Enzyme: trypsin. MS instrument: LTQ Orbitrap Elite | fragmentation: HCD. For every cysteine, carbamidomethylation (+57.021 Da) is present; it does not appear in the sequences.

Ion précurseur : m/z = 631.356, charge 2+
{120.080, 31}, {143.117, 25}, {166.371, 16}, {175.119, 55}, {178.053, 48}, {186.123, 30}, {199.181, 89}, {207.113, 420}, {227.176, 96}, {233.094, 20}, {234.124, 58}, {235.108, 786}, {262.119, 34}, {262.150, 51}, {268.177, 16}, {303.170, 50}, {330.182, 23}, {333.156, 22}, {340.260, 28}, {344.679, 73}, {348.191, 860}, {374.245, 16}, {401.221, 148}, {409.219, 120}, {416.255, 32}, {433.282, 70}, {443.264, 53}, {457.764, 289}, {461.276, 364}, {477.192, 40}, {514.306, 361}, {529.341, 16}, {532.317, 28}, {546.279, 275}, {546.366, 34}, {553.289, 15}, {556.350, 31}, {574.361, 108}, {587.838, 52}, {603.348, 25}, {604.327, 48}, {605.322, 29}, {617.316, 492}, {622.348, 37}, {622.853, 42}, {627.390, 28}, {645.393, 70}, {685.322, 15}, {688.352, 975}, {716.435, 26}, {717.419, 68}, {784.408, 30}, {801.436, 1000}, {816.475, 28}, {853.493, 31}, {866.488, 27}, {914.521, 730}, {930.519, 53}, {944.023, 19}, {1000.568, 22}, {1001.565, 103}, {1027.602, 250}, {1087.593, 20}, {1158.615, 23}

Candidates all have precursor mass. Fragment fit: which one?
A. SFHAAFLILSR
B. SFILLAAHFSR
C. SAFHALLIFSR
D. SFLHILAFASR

Option B: SFILLAAHFSR. Count of matched b and y ions: 8 for A, 23 for B, 7 for C and 11 for D.

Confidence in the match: 0.99
What each peak is:
120.08	immonium F
175.12	y1
199.18	int. IL-CO
207.11	a2
227.18	int. IL
235.11	b2
262.15	y2
330.18	b3-H2O
340.26	int. ILL
344.68	y6 2+
348.19	b3
374.25	int. FIL
401.22	y7 2+
409.22	y3
433.28	a4
443.26	b4-H2O
457.76	y8 2+
461.28	b4
514.31	y9 2+
546.28	y4
546.37	a5
556.35	b5-H2O
574.36	b5
587.84	y10 2+
617.32	y5
622.35	parent-H2O 2+
622.85	parent-H2O 2+ 13C
627.39	b6-H2O
645.39	b6
688.35	y6
716.44	b7
784.41	y7-NH3
801.44	y7
853.49	b8
914.52	y8
1000.57	b9
1027.60	y9
1087.59	b10